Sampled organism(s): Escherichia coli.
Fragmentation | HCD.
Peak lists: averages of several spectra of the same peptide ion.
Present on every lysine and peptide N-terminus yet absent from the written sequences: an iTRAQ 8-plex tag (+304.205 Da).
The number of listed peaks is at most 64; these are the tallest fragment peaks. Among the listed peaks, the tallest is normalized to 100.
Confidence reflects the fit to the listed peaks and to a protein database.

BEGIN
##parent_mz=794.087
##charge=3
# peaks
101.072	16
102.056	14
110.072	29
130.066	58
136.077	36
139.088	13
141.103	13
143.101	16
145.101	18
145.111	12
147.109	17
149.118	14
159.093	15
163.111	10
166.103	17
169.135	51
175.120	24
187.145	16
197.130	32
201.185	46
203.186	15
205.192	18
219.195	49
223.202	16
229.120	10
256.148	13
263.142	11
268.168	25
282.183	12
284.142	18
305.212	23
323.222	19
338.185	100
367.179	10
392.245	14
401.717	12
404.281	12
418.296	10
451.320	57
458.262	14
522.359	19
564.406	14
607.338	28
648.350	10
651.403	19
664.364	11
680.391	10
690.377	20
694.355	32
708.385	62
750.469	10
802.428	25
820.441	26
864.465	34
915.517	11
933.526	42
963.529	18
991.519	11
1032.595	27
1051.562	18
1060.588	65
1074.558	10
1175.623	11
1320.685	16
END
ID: SSQTPWTLDPVAVGALDYR 99%
Modified residues: only the fixed ones; Formula: C100[13C]7H166N27[15N]O33; Calculated monoisotopic mass: 2379.2377 Da; Residues the ladder does not order: S2-Q3, P5-W6, T7-L8, A12-V13, G14-D17
Fragment ions: 101.072 immonium Q; 136.077 immonium Y; 159.093 immonium W; 175.120 y1; 268.168 int(PVA); 305.212 whole tag; 338.185 y2; 392.245 b1; 607.338 b3; 680.391 a4; 690.377 b4-18; 694.355 y6; 708.385 b4; 864.465 y8; 963.529 y9; 991.519 b6; 1060.588 y10; 1074.558 b7-18; 1175.623 y11; 1320.685 b9